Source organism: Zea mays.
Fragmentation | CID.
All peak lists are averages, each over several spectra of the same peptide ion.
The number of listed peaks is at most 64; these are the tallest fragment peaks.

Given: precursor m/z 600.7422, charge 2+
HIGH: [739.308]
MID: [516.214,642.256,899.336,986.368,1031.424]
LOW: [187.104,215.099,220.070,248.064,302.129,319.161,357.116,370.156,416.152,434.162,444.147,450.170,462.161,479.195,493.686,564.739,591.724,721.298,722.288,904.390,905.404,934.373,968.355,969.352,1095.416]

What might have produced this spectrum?
* DVSC[Carbamidomethyl]PYC[Carbamidomethyl]GSR | almost certain, 99%

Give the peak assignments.
739.308 = y6; 986.368 = y8; 899.336 = y7; 642.256 = y5; 479.195 = y4; 370.156 = y6++; 450.170 = y7++; 444.147 = b4-H2O; 187.104 = a2; 493.686 = y8++; 302.129 = b3; 248.064 = int(SC[Carbamidomethyl]); 215.099 = b2; 462.161 = b4; 591.724 = precursor-H2O++; 969.352 = y8-NH3; 220.070 = int(SC[Carbamidomethyl]-CO); 968.355 = y8-H2O; 721.298 = y6-H2O; 434.162 = a4

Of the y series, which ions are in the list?
y4, y5, y6, y7 and y8.

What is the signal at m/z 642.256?
m/z 642.256, ion y5, the last 5 residues (YCGSR), charge 1+.

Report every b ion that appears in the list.
b2, b3 and b4.